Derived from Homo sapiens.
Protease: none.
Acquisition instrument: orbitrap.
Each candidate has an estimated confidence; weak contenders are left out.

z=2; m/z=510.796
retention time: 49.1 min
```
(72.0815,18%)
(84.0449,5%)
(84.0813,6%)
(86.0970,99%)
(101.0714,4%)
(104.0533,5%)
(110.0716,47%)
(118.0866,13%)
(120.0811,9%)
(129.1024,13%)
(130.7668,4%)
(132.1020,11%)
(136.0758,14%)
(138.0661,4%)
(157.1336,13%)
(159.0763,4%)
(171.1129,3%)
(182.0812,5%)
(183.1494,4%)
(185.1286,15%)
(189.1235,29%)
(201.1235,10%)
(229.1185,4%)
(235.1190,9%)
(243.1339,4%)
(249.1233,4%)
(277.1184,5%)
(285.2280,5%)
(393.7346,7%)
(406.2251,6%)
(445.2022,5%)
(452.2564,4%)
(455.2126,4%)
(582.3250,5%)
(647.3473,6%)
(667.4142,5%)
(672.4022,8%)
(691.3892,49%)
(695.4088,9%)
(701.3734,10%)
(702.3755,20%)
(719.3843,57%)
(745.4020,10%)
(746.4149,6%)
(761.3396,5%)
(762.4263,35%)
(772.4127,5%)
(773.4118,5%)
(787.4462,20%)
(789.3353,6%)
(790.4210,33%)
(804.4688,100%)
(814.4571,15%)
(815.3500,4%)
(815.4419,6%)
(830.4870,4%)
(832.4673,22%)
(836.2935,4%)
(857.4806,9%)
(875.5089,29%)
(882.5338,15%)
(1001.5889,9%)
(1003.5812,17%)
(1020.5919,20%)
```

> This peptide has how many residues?
Peptide length = 9 residues.

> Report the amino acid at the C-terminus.
Valine (V)

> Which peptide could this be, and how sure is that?
HPKENIIAV, very strong, 98%

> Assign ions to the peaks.
72.0815: Imm-V | 84.0449: Imm-E-H2O | 84.0813: Imm-K-NH3 | 86.0970: Imm-L/I | 110.0716: Imm-H | 118.0866: y1 | 171.1129: y2-H2O | 189.1235: y2 | 235.1190: b2 | 452.2564: b8^2 | 582.3250: internal-PKENI | 691.3892: a6 | 695.4088: internal-PKENII | 701.3734: b6-H2O | 719.3843: b6 | 804.4688: a7 | 814.4571: b7-H2O | 815.4419: b7-NH3 | 832.4673: b7